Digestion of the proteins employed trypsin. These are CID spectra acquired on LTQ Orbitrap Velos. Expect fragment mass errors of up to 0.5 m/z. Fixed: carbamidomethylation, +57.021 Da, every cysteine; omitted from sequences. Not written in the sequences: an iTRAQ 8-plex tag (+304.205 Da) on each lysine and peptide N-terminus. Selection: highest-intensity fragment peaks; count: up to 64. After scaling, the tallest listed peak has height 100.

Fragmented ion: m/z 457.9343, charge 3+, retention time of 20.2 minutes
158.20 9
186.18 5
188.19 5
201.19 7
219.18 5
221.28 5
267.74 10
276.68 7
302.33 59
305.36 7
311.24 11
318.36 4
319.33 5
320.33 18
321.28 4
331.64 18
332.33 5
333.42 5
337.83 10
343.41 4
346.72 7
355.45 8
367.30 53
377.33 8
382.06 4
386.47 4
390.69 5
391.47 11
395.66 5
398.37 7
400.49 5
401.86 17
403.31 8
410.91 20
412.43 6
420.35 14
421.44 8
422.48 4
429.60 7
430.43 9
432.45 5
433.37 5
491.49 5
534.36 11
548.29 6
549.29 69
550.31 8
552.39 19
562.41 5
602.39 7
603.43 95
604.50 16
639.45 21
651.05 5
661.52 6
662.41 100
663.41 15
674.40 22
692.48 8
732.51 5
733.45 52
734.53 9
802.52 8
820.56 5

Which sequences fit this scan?
DELASTK (0.99)

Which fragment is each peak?
320.33	y3^2+
367.30	b4^2+
401.86	b5-H2O^2+
403.31	y5-H2O^2+
410.91	b5^2+
412.43	y5^2+
420.35	b1
433.37	y1-H2O
534.36	y2-H2O
549.29	b2
550.31	b2 iso1
552.39	y2
639.45	y3
662.41	b3
663.41	b3 iso1
692.48	y4-H2O
733.45	b4
734.53	b4 iso1
820.56	b5

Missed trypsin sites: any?
No missed cleavages.

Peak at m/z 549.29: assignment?
The ion b2 gives the peak at m/z 549.29; it corresponds to the first 2 residues (DE), charge 1+.

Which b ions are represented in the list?
b1, b2, b3, b4 and b5.